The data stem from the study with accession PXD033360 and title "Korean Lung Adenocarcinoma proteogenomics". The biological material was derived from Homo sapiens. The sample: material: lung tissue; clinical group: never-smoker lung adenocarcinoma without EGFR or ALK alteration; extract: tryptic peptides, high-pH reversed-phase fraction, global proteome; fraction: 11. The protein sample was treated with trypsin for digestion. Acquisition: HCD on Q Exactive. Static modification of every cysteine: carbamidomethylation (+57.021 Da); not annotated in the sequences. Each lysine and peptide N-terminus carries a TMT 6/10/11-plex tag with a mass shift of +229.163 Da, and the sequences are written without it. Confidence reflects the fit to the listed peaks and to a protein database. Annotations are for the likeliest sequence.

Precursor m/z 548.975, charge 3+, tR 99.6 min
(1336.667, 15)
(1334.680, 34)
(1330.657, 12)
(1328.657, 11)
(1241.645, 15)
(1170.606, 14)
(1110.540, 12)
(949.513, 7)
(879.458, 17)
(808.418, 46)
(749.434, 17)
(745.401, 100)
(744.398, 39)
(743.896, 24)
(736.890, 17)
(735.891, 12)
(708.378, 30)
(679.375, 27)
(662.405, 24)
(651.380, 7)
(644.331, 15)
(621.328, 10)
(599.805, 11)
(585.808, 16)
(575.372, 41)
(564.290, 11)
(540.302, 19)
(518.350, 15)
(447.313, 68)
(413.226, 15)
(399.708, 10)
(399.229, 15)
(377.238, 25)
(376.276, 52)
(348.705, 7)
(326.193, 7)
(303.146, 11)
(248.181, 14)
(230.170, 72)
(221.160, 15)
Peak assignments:
| m/z | ion |
|---|---|
| 376.28 | y1 |
| 447.31 | y2 |
| 518.35 | y3 |
| 575.37 | y4 |
| 662.41 | y5 |
| 749.43 | y6 |
| 949.51 | y8 |
| 377.24 | b1 |
| 540.30 | b2 |
| 348.71 | b3++ |
| 413.23 | b4++ |
| 564.29 | b8++ |
| 599.81 | b9++ |
| 679.38 | b3-NH3 |
| 808.42 | b4-NH3 |
| 879.46 | b5-NH3 |
| 1110.54 | b8-NH3 |
| 230.17 | tag ion |
Shortlist: {"FYREASSGAAK": 0.99}
Modified residues: only the fixed ones; Theoretical neutral mass: 1643.9037 Da; Matched intensity: 52%; Backbone bonds with an ion: 10 of 10; From protein: Collagen alpha-1(VI) chain (COL6A1, P12109); Precursor neutral mass: 1643.903 Da; Residues whose order the peaks leave open: none